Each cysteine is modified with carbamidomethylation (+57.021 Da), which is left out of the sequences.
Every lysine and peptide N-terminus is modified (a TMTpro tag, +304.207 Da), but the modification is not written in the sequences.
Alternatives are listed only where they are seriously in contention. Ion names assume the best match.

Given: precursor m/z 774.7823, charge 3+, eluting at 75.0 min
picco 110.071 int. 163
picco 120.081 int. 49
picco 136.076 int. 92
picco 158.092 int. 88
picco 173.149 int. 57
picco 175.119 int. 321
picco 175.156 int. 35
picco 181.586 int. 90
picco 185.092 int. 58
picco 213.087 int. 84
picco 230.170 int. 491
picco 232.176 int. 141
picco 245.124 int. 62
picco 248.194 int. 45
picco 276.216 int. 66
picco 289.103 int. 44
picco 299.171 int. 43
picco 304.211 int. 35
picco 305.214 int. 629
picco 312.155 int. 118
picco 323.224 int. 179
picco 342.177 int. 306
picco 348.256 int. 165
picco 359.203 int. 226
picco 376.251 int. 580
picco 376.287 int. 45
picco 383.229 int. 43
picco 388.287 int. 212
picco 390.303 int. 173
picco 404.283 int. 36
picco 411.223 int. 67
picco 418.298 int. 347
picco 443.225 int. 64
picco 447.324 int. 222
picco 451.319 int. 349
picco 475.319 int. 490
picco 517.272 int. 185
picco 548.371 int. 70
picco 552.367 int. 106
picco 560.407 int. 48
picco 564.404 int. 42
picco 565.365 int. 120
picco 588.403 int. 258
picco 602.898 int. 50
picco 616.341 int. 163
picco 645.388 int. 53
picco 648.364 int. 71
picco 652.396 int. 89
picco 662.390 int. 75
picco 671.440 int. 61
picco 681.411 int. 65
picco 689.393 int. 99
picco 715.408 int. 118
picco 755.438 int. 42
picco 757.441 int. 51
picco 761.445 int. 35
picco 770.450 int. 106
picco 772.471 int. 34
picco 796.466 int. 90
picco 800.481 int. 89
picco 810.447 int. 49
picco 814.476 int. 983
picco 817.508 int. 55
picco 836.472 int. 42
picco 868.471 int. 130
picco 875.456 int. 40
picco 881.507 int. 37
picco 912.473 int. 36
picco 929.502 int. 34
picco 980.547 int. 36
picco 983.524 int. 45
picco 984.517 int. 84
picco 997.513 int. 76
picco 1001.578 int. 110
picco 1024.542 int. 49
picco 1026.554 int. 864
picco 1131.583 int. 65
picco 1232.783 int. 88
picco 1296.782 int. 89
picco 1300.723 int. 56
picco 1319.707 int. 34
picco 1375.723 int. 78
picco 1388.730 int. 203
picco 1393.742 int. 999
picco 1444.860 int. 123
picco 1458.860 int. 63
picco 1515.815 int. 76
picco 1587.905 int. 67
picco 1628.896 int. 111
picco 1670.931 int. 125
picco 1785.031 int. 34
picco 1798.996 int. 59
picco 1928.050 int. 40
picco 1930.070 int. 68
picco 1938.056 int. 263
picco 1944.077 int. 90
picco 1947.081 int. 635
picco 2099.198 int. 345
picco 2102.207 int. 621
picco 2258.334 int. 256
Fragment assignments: 158.092 -> y1-NH3, 175.119 -> y1, 245.124 -> y2-NH3, 305.214 -> cleaved tag, 312.155 -> internal-PDV, 342.177 -> y3-NH3, 348.256 -> a1, 359.203 -> y3, 376.251 -> b1, 411.223 -> internal-PDVV, 443.225 -> y4-NH3, 447.324 -> a2, 475.319 -> b2, 517.272 -> y5, 560.407 -> a3, 588.403 -> b3, 616.341 -> y6, 645.388 -> internal-KPD, 671.440 -> b4-CH4SO, 715.408 -> y7, 796.466 -> y8-H2O, 800.481 -> b5-CH4SO, 814.476 -> y8, 912.473 -> y9-NH3, 929.502 -> y9, 1026.554 -> y10, 1232.783 -> b6-CH4SO, 1296.782 -> b6, 1444.860 -> b8-CH4SO, 1458.860 -> y11, 1587.905 -> y12, 1670.931 -> y13-CH4SO, 1930.070 -> y15-NH3, 1947.081 -> y15
Peptide: AVLM[Oxidation]EKPDVVVGTPSR
How sure: confident, 99%
Molecular formula: C90[13C]14H178N22[15N]4O30S
Calculated monoisotopic mass: 2321.3274 Da
Cleavages seen: 13 of 15
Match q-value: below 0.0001
From protein: Probable ATP-dependent RNA helicase DDX56 (Ddx56, Q9D0R4)
Location: 129-144
Order taken from the database: G12-T13, P14-S15

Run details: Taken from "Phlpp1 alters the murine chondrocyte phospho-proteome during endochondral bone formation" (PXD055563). Sample origin: Mus musculus. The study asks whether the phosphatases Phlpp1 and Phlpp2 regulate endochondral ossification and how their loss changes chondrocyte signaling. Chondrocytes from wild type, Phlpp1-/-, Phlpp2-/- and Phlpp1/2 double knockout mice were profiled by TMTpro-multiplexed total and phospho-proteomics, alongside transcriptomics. Peptides were produced with trypsin as the protease. Acquisition instrument: Orbitrap Fusion Lumos.